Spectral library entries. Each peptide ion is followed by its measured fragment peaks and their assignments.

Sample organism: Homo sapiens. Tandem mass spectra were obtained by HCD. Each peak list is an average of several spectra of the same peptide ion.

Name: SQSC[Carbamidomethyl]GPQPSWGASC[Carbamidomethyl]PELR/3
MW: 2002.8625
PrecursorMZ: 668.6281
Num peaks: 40
120.080 17
129.065 7 internal GA
129.101 20
130.064 28
132.080 12
133.042 10 immonium C(cam)
136.074 15
147.112 7
155.080 8 internal GP
157.096 19 internal PS-CO
159.092 100 immonium W
172.107 7
175.119 40 y1
181.060 16
185.091 17 internal PS
185.164 13
199.070 9 b2-NH3
216.098 48 b2
226.119 39 internal PQ
227.102 12 internal PE
244.092 19
248.070 14 internal SC[Carbamidomethyl]
283.140 17 internal GPQ
288.203 46 y2
338.182 10
497.272 18 y4-NH3
514.298 51 y4
520.182 7 b5
670.356 8
674.328 16 y5
761.360 36 y6
819.445 11
832.397 19 y7
889.418 79 y8
1075.499 21 y9
1076.501 27 y9 iso1
1162.531 8 y10
1163.534 13
1259.584 11 y11
1260.586 21
Confidence: almost certain, 99%

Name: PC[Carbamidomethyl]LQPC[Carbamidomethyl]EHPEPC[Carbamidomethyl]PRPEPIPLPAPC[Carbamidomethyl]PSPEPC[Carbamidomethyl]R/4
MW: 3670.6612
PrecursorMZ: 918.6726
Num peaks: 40
115.086 5
129.102 5
141.102 4 internal PA-CO
169.097 5 internal PA
230.095 37 a2
258.090 81 b2
371.174 14 b3
415.176 5 y3-NH3
421.694 7 y7^2+
432.202 19 y3
499.233 20 b4
524.192 9 internal PC[Carbamidomethyl]EH
550.236 49 y9^2+
634.281 18 y11^2+
658.297 21 y5
732.332 7 b18^3+
745.329 6 y6
764.682 5 b19^3+
802.377 13 b20^3+
842.381 100 y7
858.405 10 b22^3+
953.948 5
1002.412 10 y8
1022.417 13 b8
1038.495 5
1058.485 9 y27^3+
1084.000 5
1095.499 6
1097.994 19 b18^2+
1099.465 61 y9
1139.198 6
1170.502 8 y10
1189.066 6
1203.063 25 b20^2+
1212.584 10 y21^2+
1267.554 25 y11
1273.611 6
1287.108 16 b22^2+
1325.636 15 y23^2+
1383.705 5
Confidence: almost certain, 99%

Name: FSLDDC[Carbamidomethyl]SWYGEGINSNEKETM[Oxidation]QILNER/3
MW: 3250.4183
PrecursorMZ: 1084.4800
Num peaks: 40
120.080 99 immonium F
133.043 25 immonium C(cam)
159.091 23 immonium W
173.129 26 internal SL-CO
175.119 48 y1
201.123 22 internal SL
207.113 60 a2
217.097 26 b2-H2O
235.108 62 b2
258.091 34
276.102 14 internal M[Oxidation]Q
304.162 14 y2
316.151 16 internal SLD
330.182 31 b3-H2O
344.146 21 internal LDD
418.205 46 y3
431.178 15 internal SLDD
463.220 24 b4
531.289 65 y4
578.246 18 b5
644.373 24 y5
772.434 24 y6
861.411 25 y14^2+
914.468 21 y16-CH4SO^2+
946.464 32 y16^2+
946.965 47 y16^2+ iso1
956.519 25 y8-CH4SO
1007.498 41 y18-CH4SO^2+
1007.998 57 y18-CH4SO^2+ iso1
1020.514 26 y8
1039.496 70 y18^2+
1039.997 100 y18^2+ iso1
1089.029 25 y19-CH4SO^2+
1089.529 50 y19-CH4SO^2+ iso1
1121.028 54 y19^2+
1149.558 19 y9
1182.569 18
1214.069 15 y20^2+
1226.086 15
1258.084 28
Confidence: almost certain, 99%

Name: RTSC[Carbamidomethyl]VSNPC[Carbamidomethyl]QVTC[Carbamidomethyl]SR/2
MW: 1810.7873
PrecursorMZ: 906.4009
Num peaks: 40
112.087 8 immonium R-NH3
115.086 7
133.043 29 immonium C(cam)
157.108 6 y1-H2O
175.119 36 y1
178.064 15
248.070 11 internal SC[Carbamidomethyl]
262.086 26 internal TC[Carbamidomethyl]
262.151 8 y2
289.096 12 internal C[Carbamidomethyl]Q
335.149 18
386.150 11 internal PC[Carbamidomethyl]Q
405.156 6 y3-NH3
422.181 6 y3
506.203 5 y4-NH3
523.230 21 y4
622.299 10 y5
646.317 4
693.282 56
777.368 5 a7
788.337 7 b7-NH3
805.362 26 b7
860.897 17
875.880 5
884.390 18
888.886 6
891.396 5
897.396 25 p-H2O^2+
897.891 100 p-NH3^2+
990.416 7 y8-NH3
1007.440 82 y8
1062.444 5 b9
1121.484 17 y9
1190.505 6 b10
1208.515 43 y10
1261.577 7 a11
1289.573 7 b11
1307.587 9 y11
1555.649 6
1655.692 7 y14
Confidence: almost certain, 99%